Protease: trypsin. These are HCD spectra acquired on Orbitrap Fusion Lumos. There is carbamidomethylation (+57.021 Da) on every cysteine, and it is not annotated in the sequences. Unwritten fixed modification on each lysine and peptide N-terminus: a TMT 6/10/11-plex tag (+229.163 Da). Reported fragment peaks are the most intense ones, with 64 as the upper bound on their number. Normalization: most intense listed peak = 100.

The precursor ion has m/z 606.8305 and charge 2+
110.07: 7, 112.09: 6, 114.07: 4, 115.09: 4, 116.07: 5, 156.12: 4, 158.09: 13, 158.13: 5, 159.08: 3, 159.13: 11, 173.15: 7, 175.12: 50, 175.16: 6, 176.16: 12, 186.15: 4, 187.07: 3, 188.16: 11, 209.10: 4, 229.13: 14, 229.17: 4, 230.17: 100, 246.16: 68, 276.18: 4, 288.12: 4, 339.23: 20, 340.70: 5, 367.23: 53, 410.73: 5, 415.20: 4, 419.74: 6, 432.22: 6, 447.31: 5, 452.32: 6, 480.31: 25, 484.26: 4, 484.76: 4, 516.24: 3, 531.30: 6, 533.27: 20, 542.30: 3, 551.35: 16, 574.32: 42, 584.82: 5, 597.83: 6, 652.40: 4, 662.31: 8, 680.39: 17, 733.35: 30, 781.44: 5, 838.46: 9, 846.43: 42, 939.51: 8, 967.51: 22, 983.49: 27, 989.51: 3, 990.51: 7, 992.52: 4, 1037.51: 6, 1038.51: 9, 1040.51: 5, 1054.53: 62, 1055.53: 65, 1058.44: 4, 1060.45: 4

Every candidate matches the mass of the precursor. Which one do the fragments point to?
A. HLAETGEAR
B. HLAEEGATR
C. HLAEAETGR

Option A. A count of matched b and y ions gives 17 for A, 11 for B and 11 for C.

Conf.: firm, 99%
Annotated peaks:
m/z 230.17: cleaved tag
m/z 246.16: y2
m/z 367.23: b1
m/z 175.12: y1
m/z 846.43: y8
m/z 733.35: y7
m/z 480.31: b2
m/z 967.51: b7
m/z 339.23: a1
m/z 533.27: y5
m/z 680.39: b4
m/z 551.35: b3
m/z 229.13: y2-NH3
m/z 158.09: y1-NH3
m/z 838.46: b6
m/z 939.51: a7
m/z 662.31: y6
m/z 110.07: immonium H
m/z 597.83: precursor-H2O++
m/z 452.32: a2
m/z 112.09: immonium R-NH3
m/z 432.22: y4
m/z 419.74: b6++
m/z 781.44: b5
m/z 340.70: b4++
m/z 410.73: b6-H2O++
m/z 288.12: int. ETG
m/z 415.20: y4-NH3
m/z 484.76: b7++ M+1
m/z 484.26: b7++
m/z 652.40: a4
m/z 159.08: int. TG
m/z 187.07: int. GE
m/z 516.24: y5-NH3